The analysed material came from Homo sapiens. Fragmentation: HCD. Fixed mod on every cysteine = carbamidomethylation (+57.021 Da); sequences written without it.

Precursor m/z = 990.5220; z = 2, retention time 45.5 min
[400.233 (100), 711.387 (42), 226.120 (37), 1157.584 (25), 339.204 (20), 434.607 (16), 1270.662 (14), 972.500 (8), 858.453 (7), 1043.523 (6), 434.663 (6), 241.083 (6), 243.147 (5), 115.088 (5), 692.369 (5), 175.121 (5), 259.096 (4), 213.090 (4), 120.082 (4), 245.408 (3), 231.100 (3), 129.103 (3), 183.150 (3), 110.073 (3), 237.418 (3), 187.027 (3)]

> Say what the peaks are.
{"imm(F)": 120.08, "y1": 175.12, "internal DP": 213.09, "internal PQ": 226.12, "a2": 231.10, "b2-H2O": 241.08, "b2": 259.10, "internal LPQ": 339.20, "y3": 400.23, "y12++": 692.37, "y6": 711.39, "y7": 858.45, "y8": 972.50, "y9": 1043.52, "y10": 1157.58, "y11": 1270.66}

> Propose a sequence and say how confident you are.
EELPQLINANFPVDPQR, probability 0.99

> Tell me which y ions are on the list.
y1, y3, y6, y7, y8, y9, y10, y11 and y12.